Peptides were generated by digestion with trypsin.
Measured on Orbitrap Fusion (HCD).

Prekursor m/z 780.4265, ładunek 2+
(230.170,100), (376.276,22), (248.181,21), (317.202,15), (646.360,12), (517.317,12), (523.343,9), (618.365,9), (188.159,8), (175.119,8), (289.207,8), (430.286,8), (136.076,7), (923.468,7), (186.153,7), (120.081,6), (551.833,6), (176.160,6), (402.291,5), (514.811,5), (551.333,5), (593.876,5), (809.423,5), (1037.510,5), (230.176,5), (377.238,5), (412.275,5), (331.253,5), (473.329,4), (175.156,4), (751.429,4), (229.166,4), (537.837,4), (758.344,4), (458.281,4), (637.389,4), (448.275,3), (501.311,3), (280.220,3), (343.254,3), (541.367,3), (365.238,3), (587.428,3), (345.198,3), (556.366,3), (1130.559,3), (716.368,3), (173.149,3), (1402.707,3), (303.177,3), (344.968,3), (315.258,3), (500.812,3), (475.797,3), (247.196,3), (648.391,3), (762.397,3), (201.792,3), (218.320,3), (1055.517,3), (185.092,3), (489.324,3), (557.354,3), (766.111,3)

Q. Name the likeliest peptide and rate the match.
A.
#1 (+229.16)-SLSEYNNFK(+229.16) [0.99]

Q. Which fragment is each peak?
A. {"immonium F": 120.081, "immonium Y": 136.076, "cleaved tag": 230.170, "a1": 289.207, "b1": 317.202, "y1": 376.276, "a2": 402.291, "b2-H2O": 412.275, "b2": 430.286, "a3": 489.324, "b3": 517.317, "y2": 523.343, "a4": 618.365, "y3": 637.389, "b4": 646.360, "y4": 751.429, "b5": 809.423, "b6": 923.468, "b7": 1037.510, "y7": 1130.559}